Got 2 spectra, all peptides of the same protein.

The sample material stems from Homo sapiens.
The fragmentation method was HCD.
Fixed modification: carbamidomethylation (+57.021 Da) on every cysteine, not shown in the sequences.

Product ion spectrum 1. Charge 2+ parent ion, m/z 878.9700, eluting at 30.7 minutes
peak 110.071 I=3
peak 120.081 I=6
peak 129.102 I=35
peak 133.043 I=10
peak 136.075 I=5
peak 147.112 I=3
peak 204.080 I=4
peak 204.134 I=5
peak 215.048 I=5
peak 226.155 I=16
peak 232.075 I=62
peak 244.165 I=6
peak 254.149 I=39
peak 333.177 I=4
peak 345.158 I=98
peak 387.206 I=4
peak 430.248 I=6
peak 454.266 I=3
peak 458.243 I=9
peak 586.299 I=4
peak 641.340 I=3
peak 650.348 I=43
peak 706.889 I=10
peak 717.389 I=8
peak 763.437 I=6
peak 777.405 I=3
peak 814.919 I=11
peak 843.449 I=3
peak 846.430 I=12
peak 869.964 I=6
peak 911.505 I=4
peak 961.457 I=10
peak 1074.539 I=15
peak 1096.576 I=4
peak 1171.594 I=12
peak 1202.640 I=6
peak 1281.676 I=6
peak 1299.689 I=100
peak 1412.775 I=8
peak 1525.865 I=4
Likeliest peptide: ACLLPKLDELRDEGK (very strong, 99%)
Fragment annotation:
ion	m/z
y11	1299.689
b3	345.158
b2	232.075
y11^2+	650.348
y1-18	129.102
int. PK	226.155
y9	1074.539
y7	846.430
y8	961.457
y12^2+	706.889
imm C(cam)	133.043
b4	458.243
y6	717.389
y12	1412.775
precursor-18^2+	869.964
a4	430.248
y11-18	1281.676
y10	1202.640
y13^2+	763.437
y2	204.134
a2	204.080
int. CLL	387.206
b8	911.505
y13	1525.865
y5-18	586.299
y3	333.177
y11-18^2+	641.340
y14^2+	843.449
int. PKLD	454.266
y1	147.112
b13^2+	777.405

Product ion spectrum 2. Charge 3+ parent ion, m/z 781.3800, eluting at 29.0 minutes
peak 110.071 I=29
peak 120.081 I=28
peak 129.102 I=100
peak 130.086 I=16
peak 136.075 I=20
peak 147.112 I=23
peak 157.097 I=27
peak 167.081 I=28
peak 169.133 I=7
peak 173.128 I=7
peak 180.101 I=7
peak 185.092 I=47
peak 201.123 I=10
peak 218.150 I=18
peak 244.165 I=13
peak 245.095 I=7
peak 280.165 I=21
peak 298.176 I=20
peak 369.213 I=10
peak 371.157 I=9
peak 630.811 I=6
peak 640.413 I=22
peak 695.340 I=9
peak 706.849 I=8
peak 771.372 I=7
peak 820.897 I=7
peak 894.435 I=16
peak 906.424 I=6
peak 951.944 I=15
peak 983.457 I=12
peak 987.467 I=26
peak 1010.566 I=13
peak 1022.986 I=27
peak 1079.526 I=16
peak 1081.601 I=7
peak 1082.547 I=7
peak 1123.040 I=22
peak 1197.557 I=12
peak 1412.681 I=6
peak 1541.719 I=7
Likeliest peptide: PSLAADFVESKDVCKNYAEAK (very strong, 99%)
Fragment annotation:
ion	m/z
y1-18	129.102
b2	185.092
b2-18	167.081
imm F	120.081
a2	157.097
y18^2+	1022.986
y17^2+	987.467
y1	147.112
y20^2+	1123.040
b3-18	280.165
b3	298.176
imm Y	136.075
y2	218.150
y19^2+	1079.526
y1-17	130.086
y15^2+	894.435
y16^2+	951.944
y10	1197.557
y8	983.457
b4	369.213
y2-17	201.123
y6	695.340
y12^2+	706.849
y13^2+	771.372
y14^2+	820.897
y13	1541.719
b12^2+	630.811
y12	1412.681

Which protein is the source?
Albumin (ALB, P02768).

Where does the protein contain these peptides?
ACLLPKLDELRDEGK (200-214), PSLAADFVESKDVCKNYAEAK (327-347).

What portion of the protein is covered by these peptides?
36 of 609 residues covered (6%).